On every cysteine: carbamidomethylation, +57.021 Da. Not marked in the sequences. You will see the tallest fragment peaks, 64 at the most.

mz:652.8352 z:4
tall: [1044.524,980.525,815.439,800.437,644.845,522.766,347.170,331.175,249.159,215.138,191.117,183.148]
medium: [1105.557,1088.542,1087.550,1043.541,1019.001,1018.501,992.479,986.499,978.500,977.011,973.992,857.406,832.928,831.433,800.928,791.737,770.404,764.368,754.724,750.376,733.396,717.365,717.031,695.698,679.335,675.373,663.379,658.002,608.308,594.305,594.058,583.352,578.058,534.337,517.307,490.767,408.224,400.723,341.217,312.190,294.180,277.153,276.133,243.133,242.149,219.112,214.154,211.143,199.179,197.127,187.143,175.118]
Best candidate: AFQLINEQHLEQLPM[Oxidation]HEFLVR
Posterior probability: 0.99
PTMs: oxidation on M15
Chemical formula: C118H182N32O33S
Monoisotopic mass: 2607.3268 Da
Cleavages seen: 11 of 20
Neutral mass: 2607.312 Da
Fragment assignments: [(175.118, "y1"), (191.117, "a2"), (219.112, "b2"), (341.217, "int LIN"), (347.170, "b3"), (400.723, "y6^2+"), (490.767, "y8-CH4SO^2+"), (517.307, "y4-NH3"), (522.766, "y8^2+"), (534.337, "y4"), (663.379, "y5"), (679.335, "y16^3+"), (717.031, "y17^3+"), (717.365, "b12-H2O^2+"), (754.724, "y18^3+"), (800.437, "y6"), (800.928, "y13-CH4SO^2+"), (831.433, "b14^2+"), (832.928, "y13^2+"), (980.525, "y8-CH4SO"), (986.499, "y16-CH4SO^2+"), (1018.501, "y16^2+"), (1019.001, "y16^2+ isotope"), (1044.524, "y8")]

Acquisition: The protease used was trypsin. Peptides were fragmented with HCD and the spectra were recorded on Orbitrap Fusion Lumos.